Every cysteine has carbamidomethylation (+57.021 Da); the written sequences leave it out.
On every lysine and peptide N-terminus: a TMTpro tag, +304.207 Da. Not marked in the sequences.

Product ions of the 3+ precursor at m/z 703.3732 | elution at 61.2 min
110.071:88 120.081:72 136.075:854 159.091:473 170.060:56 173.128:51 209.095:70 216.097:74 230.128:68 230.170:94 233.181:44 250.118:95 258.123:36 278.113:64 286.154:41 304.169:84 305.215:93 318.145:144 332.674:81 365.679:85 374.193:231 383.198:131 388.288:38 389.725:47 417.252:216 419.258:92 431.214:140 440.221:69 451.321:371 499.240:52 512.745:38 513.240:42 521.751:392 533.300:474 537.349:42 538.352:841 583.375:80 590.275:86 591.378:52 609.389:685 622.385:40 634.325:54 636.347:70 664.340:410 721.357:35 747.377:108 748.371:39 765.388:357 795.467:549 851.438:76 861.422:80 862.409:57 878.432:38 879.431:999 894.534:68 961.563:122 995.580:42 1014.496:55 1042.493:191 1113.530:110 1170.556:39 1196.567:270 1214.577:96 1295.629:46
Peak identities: y_1 (451.32), y_2 (538.35), y_3 (609.39), y_4 (795.47), y_5 (894.53), y_6 (995.58), b_1 (419.26), b_2 (533.30), b_3 (664.34), b_4 (765.39), b_5 (879.43), b_6 (1042.49), b_7 (1113.53), b_8 (1214.58), y_3-H2O (591.38), y_4-NH3++ (389.73), b_4-H2O (747.38), b_5-H2O (861.42), b_5-NH3 (862.41), b_8-H2O (1196.57), b_9-H2O (1295.63), a_3 (636.35), a_5 (851.44), a_6 (1014.50), internal TN (216.10), internal WA-CO (230.13), internal NY-CO (250.12), internal WA (258.12), internal NY (278.11), internal VW (286.15), imm(Y) (136.08), imm(W) (159.09), tag ion (305.22)
Best hit: NNMTNYATVWASK
Estimated confidence: 99%
Runners-up: n/a
Molecular formula: C81[13C]14H148N20[15N]4O27S | Bonds covered: 12 of 12 | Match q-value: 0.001 | Protein: ATP-dependent RNA helicase A (DHX9, Q08211) | Location: 743-755 | Taxon: Homo sapiens | Measured neutral mass: 2107.098 Da | Residues the ladder does not order: none

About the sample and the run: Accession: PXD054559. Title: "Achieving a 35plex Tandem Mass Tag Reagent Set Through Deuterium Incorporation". Source organism: Homo sapiens. Recorded for this sample: material: cells. For digestion, trypsin was used. Fragmented using HCD.